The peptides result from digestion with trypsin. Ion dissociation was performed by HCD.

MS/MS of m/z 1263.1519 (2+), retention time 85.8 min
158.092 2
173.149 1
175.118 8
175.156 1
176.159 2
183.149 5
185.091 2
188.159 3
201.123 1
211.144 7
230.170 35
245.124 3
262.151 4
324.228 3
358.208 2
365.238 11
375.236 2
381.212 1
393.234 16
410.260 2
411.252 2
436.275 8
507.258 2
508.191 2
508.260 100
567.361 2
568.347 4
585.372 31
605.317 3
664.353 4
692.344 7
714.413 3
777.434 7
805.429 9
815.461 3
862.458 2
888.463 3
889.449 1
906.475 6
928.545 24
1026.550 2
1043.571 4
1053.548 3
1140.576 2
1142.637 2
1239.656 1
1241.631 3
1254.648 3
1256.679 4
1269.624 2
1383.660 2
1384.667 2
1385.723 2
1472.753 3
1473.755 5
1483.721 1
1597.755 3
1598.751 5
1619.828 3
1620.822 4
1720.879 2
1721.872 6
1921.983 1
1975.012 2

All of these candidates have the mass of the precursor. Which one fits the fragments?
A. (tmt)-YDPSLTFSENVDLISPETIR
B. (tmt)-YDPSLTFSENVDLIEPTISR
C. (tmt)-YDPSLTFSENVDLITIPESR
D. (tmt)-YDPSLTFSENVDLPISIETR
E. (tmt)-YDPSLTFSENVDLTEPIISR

E ((tmt)-YDPSLTFSENVDLTEPIISR). Totals of matched b and y ions: 21 for A, 23 for B, 22 for C, 21 for D and 25 for E.

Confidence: confident, 99%
Annotated peaks: b2 (508.260); whole tag (230.170); y5 (585.372); y8 (928.545); b1 (393.234); a1 (365.238); b5 (805.429); y1 (175.118); a5 (777.434); b4 (692.344); int(PI) (211.144); b6 (906.475); int(PI-CO) (183.149); y13+i (1473.755); b12+i (1598.751); y11 (1256.679); a4 (664.353); y14+i (1620.822); y9 (1043.571); y5-NH3 (568.347); y2 (262.151); y13 (1472.753); y6 (714.413); int(PII) (324.228); precursor-NH3(2+) (1254.648); b6-H2O (888.463); b7 (1053.548); y7 (815.461); y2-NH3 (245.124); y14 (1619.828); b12 (1597.755); b3 (605.317); a9 (1241.631); y3 (375.236); int(PS) (185.091); y15 (1720.879); y3-NH3 (358.208); y9-NH3 (1026.550); y10 (1142.637); b10+i (1384.667); b10 (1383.660); b9 (1269.624); b8 (1140.576); y12 (1385.723); y1-NH3 (158.092); y5-H2O (567.361); int(SL) (201.123); y11-NH3 (1239.656)